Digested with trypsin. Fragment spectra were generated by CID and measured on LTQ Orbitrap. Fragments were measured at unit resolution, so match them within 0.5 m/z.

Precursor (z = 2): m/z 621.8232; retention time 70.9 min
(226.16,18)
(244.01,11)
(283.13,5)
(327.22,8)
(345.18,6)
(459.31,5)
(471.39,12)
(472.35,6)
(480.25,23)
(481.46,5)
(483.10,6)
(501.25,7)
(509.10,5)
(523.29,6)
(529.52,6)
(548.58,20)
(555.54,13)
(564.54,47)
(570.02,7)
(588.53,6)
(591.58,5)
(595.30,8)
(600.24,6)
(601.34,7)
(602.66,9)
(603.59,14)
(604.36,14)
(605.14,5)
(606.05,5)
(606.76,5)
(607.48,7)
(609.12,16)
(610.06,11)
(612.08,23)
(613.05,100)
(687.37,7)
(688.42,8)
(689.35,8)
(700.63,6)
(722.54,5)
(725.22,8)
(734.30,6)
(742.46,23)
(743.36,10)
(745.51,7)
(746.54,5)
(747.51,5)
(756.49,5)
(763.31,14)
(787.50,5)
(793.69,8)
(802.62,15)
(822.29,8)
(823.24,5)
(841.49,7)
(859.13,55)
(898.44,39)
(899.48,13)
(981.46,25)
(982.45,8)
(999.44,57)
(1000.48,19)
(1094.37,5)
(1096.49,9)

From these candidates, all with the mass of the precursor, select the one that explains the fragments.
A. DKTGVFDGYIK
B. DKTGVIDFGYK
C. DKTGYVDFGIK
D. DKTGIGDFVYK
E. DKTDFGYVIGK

DKTGVFDGYIK, labeled A.

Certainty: near certain, 99%
Annotated peaks: 226.16: b2-H2O, 244.01: b2, 327.22: b3-H2O, 345.18: b3, 480.25: y4, 501.25: b5, 564.54: y10++, 595.30: y5, 613.05: prec-H2O++, 742.46: y6, 743.36: y6 iso1, 763.31: b7, 841.49: y7, 898.44: y8, 899.48: y8 iso1, 981.46: y9-H2O, 999.44: y9, 1000.48: y9 iso1, 1096.49: b10